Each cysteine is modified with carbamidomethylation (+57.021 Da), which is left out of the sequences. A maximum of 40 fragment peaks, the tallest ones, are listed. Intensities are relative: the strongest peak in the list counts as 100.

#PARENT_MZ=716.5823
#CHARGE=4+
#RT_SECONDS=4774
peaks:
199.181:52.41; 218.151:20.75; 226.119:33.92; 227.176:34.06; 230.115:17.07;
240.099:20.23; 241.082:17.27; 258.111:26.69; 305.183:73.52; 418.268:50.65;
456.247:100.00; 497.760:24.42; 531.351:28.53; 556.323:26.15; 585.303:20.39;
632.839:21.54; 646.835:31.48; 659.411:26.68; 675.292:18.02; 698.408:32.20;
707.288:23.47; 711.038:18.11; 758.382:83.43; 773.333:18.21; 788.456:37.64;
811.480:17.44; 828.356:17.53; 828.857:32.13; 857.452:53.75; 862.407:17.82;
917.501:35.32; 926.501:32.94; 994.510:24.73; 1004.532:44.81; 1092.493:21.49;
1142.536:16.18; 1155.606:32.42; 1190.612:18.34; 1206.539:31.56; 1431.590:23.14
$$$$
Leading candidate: QETFFKDDANHDPQWSEEQIISAK
P(correct): 0.90
Mods: none
Bond coverage: 11 of 23
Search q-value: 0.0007
Residues the ladder does not order: Q1-E2, T3-P13, A23-K24
Identified fragments: 218.151 = y2 | 230.115 = a2 | 240.099 = b2-H2O | 241.082 = b2-NH3 | 258.111 = b2 | 305.183 = y3 | 418.268 = y4 | 531.351 = y5 | 659.411 = y6 | 773.333 = b13++ | 788.456 = y7 | 828.356 = b14-H2O++ | 828.857 = b14-NH3++ | 917.501 = y8 | 1004.532 = y9 | 1190.612 = y10 | 1431.590 = b12-NH3

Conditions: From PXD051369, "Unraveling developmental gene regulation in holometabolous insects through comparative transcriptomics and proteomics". Sample source (organism): Bombyx mori. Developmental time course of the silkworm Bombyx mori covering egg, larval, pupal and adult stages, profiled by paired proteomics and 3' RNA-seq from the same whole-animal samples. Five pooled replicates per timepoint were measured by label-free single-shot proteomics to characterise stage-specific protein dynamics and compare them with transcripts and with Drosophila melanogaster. Recorded for this sample: material: whole animal; time: pupa, day 3 post-pupation; stage: pupa. Proteins were proteolysed with trypsin. Peptides were fragmented with HCD and the spectra were recorded on Orbitrap Exploris 480.